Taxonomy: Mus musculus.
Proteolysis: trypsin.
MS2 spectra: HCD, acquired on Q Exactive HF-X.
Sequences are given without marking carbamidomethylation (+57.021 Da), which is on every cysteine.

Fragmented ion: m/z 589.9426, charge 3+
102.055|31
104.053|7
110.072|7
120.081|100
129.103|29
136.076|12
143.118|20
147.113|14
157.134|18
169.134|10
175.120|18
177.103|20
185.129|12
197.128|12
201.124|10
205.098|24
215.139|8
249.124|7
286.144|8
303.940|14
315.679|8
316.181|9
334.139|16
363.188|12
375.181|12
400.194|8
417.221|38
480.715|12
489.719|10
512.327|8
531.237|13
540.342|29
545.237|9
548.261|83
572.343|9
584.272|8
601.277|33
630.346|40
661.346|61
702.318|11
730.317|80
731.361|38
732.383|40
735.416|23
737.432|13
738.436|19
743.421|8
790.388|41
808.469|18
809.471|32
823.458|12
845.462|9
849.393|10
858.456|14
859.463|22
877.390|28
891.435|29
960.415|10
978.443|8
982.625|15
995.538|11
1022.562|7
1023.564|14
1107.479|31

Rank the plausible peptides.
RMSPEEFTEIMNQR (firm)

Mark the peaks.
120.081 [immonium F]; 548.261 [y4]; 730.317 [b6]; 661.346 [y5]; 790.388 [y6]; 417.221 [y3]; 601.277 [b5]; 1107.479 [b9]; 102.055 [immonium E]; 891.435 [y7]; 877.390 [b7]; 175.120 [y1]; 531.237 [y4-NH3]; 480.715 [b8-H2O++]; 375.181 [b3]; 849.393 [a7]; 489.719 [b8++]; 960.415 [b8-H2O]; 545.237 [b9-H2O++]; 584.272 [y9++]; 400.194 [y3-NH3]; 978.443 [b8]; 249.124 [internal-FT]; 104.053 [immonium M]
Likely interfering peptide: KGVNLPGAAVDLPAVSEK [z=3] - 147.113 [y1]; 363.188 [y3]; 630.346 [y6]; 737.432 [b8]; 808.469 [b9]; 858.456 [y8]; 1022.562 [b11]